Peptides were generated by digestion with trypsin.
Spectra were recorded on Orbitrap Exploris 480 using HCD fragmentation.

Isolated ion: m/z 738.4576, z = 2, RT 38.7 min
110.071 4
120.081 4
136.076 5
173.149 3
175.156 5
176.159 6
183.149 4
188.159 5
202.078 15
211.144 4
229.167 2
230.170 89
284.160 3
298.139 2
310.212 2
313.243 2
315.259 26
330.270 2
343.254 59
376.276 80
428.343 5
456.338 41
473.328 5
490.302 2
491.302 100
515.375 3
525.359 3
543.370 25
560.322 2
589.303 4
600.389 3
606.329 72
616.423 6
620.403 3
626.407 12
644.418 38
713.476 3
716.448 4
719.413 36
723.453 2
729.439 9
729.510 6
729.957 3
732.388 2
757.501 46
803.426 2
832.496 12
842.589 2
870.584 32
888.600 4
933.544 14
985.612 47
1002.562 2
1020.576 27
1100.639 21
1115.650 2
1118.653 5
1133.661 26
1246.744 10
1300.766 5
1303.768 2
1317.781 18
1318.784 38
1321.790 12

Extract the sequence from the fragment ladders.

The neutral mass calculated from the precursor m/z 738.4576 and charge 2+ is 1474.901 Da.

With water plus a proton (19.018) as the starting point, the y ladder from the C-terminus reads:
y1 376.276: +357.258 = K(+229.16)
y2 491.302: +115.026 = D
y3 606.329: +115.027 = perhaps D
y4 719.413: +113.084 = L/I
y5 832.496: +113.083 = L/I
y6 933.544: +101.048 = T
y7 1020.576: +87.032 = S
y8 1133.661: +113.085 = L/I
Difference between MH+ and the last y ion: 342.25 = L/I with the terminal +229.16

Starting from a proton (1.007), the b series reads from the N-terminus:
b1 343.254: +342.247 = L/I with the terminal +229.16
b2 456.338: +113.084 = L/I
b3 543.370: +87.032 = S
b4 644.418: +101.048 = T
b5 757.501: +113.083 = L/I
b6 870.584: +113.083 = L/I
b7 985.612: +115.028 = perhaps D
b8 1100.639: +115.027 = D
The gap from the last b ion to the whole peptide (MH+, less water) is 357.26, which corresponds to K(+229.16)

Together the steps give (+229.16)-LLSTLL(115.028 Da)DK(+229.16), with each open stretch written as its mass. Read L as L or I.

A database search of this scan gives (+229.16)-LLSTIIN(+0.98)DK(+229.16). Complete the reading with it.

115.028 Da is N(+0.98), whose residues add up to 115.027.
Its calculated mass is 1474.901 Da, and the precursor gives 1474.901.

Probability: 99%
Interpreted peaks:
230.170 → whole tag
315.259 → a1+
343.254 → b1+
376.276 → y1+
428.343 → a2+
456.338 → b2+
491.302 → y2+
515.375 → a3+
525.359 → b3-H2O+
543.370 → b3+
589.303 → y3-NH3+
606.329 → y3+
616.423 → a4+
626.407 → b4-H2O+
644.418 → b4+
719.413 → y4+
729.510 → a5+
757.501 → b5+
832.496 → y5+
842.589 → a6+
870.584 → b6+
933.544 → y6+
985.612 → b7+
1002.562 → y7-H2O+
1020.576 → y7+
1100.639 → b8+
1115.650 → y8-H2O+
1133.661 → y8+